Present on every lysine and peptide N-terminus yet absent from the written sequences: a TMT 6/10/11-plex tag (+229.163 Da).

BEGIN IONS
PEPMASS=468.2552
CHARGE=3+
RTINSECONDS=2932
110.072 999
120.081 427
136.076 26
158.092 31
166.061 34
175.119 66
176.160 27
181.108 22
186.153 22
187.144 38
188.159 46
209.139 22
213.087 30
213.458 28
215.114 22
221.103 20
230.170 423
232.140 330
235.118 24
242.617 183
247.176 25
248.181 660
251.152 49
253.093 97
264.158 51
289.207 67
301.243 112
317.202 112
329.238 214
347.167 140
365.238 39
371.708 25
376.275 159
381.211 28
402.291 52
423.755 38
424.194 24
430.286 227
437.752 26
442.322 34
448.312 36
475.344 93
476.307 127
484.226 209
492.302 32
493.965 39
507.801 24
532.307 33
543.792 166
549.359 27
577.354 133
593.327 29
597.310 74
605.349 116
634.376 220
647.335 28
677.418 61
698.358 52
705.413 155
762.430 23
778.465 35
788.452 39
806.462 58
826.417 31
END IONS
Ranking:
* SLFGATIHDGR - near certain, 99%
Molecular formula: C59[13C]4H100N17[15N]O18
Calculated mass: 1401.7568 Da
Precursor error: -9.2 ppm
Bond coverage: 10 of 10
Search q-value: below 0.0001
Species: Equus caballus
Residues the ladder does not order: none
Explained peaks: y1 = 175.119; y2 = 232.140; y3 = 347.167; y4 = 484.226; y4 2+ = 242.617; y5 = 597.310; y6 = 698.358; y8 = 826.417; y10 2+ = 543.792; b1 = 317.202; b2 = 430.286; b3 = 577.354; b4 = 634.376; b5 = 705.413; b6 = 806.462; y1-NH3 = 158.092; y2-NH3 = 215.114; b6-H2O = 788.452; a1 = 289.207; a2 = 402.291; a3 = 549.359; a5 = 677.418; a6 = 778.465; int IH = 251.152; int HD = 253.093; imm. H = 110.072; imm. F = 120.081; intact tag = 230.170

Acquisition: The sample was prepared from Equus caballus. Enzyme: trypsin. Run on Q Exactive HF.